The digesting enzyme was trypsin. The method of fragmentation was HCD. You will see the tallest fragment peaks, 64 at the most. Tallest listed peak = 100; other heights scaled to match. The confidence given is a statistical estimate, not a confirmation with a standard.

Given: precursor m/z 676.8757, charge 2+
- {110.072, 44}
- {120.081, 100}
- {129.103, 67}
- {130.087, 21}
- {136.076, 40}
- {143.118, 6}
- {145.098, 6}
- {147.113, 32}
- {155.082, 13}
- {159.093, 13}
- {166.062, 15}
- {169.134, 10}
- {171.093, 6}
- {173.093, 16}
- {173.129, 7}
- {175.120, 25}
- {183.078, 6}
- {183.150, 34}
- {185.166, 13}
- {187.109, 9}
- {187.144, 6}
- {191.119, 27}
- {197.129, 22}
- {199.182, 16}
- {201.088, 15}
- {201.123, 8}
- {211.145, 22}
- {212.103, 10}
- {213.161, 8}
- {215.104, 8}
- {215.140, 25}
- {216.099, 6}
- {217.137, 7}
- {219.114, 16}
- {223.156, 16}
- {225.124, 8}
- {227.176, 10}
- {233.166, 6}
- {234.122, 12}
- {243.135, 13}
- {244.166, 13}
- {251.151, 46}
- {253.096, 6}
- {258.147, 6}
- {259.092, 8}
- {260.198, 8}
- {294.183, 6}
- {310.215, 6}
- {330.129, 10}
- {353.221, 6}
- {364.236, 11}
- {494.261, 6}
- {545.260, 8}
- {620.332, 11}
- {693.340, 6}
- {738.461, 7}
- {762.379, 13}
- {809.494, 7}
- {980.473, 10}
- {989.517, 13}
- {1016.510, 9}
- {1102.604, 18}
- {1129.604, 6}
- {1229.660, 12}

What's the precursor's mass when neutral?
It comes to 1351.737 Da, via (m/z − 1.00728) × 2.

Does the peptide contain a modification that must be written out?
No, none.

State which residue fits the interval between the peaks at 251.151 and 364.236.
Measured gap 113.085 versus residue mass 113.084: a match to leucine or isoleucine (L/I).

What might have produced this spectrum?
LHLDSALDDLLK
Conf.: 99%

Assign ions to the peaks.
147.113 is y_1; 260.198 is y_2; 989.517 is y_9; 1102.604 is y_10; 620.332 is y_11²⁺; 251.151 is b_2; 364.236 is b_3; 980.473 is b_9; 129.103 is y_1-H2O; 130.087 is y_1-NH3; 223.156 is a_2; 110.072 is immonium H

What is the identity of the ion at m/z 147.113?
Peak at m/z 147.113, assigned y_1: the last residue (K), charge 1+.

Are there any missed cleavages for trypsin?
No missed cleavages.

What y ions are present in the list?
y1, y2, y9, y10 and y11.

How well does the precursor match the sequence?
From the calculated m/z, 676.8746, an error of +1.6 ppm follows.